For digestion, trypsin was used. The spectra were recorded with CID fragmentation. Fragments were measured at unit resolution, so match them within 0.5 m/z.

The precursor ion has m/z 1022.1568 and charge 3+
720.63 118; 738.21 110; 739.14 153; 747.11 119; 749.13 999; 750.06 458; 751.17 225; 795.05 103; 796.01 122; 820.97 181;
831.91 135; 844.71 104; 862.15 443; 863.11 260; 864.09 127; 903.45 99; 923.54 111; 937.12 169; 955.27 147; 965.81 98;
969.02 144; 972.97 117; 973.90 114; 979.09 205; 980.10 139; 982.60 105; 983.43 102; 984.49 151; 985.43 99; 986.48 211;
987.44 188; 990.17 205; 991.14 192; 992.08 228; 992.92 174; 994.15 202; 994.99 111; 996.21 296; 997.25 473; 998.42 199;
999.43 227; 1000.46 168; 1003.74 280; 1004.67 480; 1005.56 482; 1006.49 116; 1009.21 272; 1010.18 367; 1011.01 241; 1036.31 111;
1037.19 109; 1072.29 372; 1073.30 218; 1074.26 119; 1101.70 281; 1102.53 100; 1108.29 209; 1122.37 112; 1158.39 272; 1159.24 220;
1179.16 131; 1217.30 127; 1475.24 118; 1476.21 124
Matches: {"TLC(+57.02)EDSDPMDVLVLM(+15.99)QEPILPGC(+57.02)FLR": "85%"}
Mods: carbamidomethylation on C3, oxidation on M15 and carbamidomethylation on C23; Calculated mass: 3063.4425 Da; Intensity explained: 33%; Bond coverage: 6 of 25; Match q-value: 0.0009
Explained peaks: 749.13 -> y6, 862.15 -> y7, 1072.29 -> y9, 844.71 -> y14++, 1122.37 -> y19++, 820.97 -> b7, 738.21 -> b13++, 997.25 -> b17++, 1101.70 -> b19++, 1158.39 -> b20++, 795.05 -> y13++ or b14++, 750.06 -> y6 13C, 863.11 -> y7 13C, 1073.30 -> y9 13C